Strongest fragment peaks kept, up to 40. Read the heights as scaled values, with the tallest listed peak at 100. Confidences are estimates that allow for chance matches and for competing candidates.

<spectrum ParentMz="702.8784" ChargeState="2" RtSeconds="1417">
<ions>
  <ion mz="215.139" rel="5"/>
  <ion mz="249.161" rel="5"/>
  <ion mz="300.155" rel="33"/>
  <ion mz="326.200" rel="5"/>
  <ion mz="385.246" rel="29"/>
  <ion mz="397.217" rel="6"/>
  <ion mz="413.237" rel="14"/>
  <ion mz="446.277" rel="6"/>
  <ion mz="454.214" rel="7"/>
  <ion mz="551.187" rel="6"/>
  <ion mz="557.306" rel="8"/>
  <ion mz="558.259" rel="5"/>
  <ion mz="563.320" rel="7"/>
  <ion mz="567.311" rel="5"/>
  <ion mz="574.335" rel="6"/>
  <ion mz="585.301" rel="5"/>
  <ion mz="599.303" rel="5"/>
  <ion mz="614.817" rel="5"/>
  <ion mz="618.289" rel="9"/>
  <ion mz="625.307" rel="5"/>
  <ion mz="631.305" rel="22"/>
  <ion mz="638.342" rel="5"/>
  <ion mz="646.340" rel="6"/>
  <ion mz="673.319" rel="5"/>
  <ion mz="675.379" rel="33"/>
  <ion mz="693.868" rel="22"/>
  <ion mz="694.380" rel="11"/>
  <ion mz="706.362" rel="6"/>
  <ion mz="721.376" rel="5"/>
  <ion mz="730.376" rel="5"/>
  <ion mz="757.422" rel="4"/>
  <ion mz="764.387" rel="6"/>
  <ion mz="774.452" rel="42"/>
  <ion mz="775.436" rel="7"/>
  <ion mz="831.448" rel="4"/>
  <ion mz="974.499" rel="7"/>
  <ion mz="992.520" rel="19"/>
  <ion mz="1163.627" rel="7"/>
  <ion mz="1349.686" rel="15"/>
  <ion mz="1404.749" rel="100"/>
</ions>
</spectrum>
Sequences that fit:
1) LEGLW[Dioxidation]VTQWLK (very likely, 90%)
Molecular formula: C67H101N15O18
Monoisotopic mass: 1403.7449 Da
Mass error: -1.9 ppm
Explained intensity: 71%
Bond coverage: 7 of 10
Source protein: enoyl-[acyl-carrier-protein] reductase (Amuc_1190, B2URD0)
Location: 264-274
Organism: Akkermansia muciniphila
Measured neutral mass: 1403.742 Da
Fragment ions:
- 215.139: a2
- 300.155: b3
- 385.246: a4
- 413.237: b4
- 446.277: y3
- 557.306: y4-NH3
- 574.335: y4
- 631.305: b5
- 646.340: y10 2+
- 675.379: y5
- 693.868: precursor-H2O 2+
- 730.376: b6
- 757.422: y6-NH3
- 774.452: y6
- 974.499: y7-H2O
- 992.520: y7
- 1404.749: precursor

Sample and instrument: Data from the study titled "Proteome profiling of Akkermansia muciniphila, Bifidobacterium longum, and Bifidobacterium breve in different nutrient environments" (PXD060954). Sample: Akkermansia muciniphila ATCC BAA-835. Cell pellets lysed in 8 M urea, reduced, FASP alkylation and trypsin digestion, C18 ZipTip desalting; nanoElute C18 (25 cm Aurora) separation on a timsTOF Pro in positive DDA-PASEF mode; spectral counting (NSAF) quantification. Recorded for this sample: strain: ATCC BAA-835; treatment: monoculture; medium: BHI base medium; material: cell pellet; time: 24 h. The digestion used trypsin. The measurements were made on timsTOF Pro.